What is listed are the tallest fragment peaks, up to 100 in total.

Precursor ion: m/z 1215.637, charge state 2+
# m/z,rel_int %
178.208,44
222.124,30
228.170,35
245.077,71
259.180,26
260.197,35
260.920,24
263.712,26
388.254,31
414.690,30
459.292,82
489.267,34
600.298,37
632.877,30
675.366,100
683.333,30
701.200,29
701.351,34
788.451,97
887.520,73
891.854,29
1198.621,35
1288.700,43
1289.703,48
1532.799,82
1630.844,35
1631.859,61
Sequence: EDVKQTVVNESNTVVLTDAQLK - 0.99
Modifications: none | Calculated monoisotopic mass: 2429.2649 Da | Bond coverage: 11 of 21 | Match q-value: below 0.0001 | Source protein: Efflux transporter, RND family, MFP subunit (Fjoh_4463, A5FBF0) | Position in protein: 37-58 | Measured neutral mass: 2429.259 Da
Identified fragments:
internal VK: 228.170
b(2): 245.077
y(2): 260.197
y(3): 388.254
y(4): 459.292
b(5): 600.298
y(6): 675.366
b(6)-H2O: 683.333
b(6): 701.351
y(7): 788.451
y(8): 887.520
y(12): 1288.700
y(12)+i: 1289.703
y(15): 1630.844
y(15)+i: 1631.859

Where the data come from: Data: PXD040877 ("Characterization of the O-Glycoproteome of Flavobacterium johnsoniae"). Biological source: Flavobacterium johnsoniae UW101. Protein cleavage by trypsin. The peptides were measured on Orbitrap Fusion Lumos.